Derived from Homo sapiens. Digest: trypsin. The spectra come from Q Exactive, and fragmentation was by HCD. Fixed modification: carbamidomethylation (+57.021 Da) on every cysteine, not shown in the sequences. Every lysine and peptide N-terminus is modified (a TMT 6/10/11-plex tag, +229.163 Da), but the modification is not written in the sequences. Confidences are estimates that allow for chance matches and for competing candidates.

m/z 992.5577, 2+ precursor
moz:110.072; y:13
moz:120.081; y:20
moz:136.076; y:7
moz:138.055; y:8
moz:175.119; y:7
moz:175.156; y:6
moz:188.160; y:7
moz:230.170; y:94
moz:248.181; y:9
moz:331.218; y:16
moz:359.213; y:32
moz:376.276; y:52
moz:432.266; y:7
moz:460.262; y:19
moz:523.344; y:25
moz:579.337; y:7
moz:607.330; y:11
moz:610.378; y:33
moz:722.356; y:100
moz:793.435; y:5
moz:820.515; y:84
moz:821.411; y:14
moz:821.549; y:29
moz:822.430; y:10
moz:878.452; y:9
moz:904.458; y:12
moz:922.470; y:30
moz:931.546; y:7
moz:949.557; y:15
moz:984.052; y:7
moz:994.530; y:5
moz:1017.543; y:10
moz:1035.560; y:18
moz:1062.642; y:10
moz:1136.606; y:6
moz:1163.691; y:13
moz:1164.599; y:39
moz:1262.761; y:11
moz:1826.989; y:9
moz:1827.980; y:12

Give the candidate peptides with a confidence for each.
ETFDVTLEPLSFK - 99%

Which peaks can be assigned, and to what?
{"120.081": "imm(F)", "230.170": "tag ion", "331.218": "a1", "359.213": "b1", "376.276": "y1", "432.266": "a2", "460.262": "b2", "523.344": "y2", "579.337": "a3", "607.330": "b3", "610.378": "y3", "722.356": "b4", "820.515": "y5", "904.458": "b6-H2O", "922.470": "b6", "931.546": "y6-H2O", "949.557": "y6", "984.052": "precursor-NH3(2+)", "1017.543": "b7-H2O", "1035.560": "b7", "1062.642": "y7", "1136.606": "a8", "1163.691": "y8", "1164.599": "b8", "1262.761": "y9"}

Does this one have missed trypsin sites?
No.

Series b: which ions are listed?
b1, b2, b3, b4, b6, b7 and b8.

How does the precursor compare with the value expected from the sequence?
Since the calculated m/z is 992.5558, the error works out to +1.9 ppm.

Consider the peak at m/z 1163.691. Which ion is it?
m/z 1163.691 is y8: the last 8 residues (TLEPLSFK), charge 1+.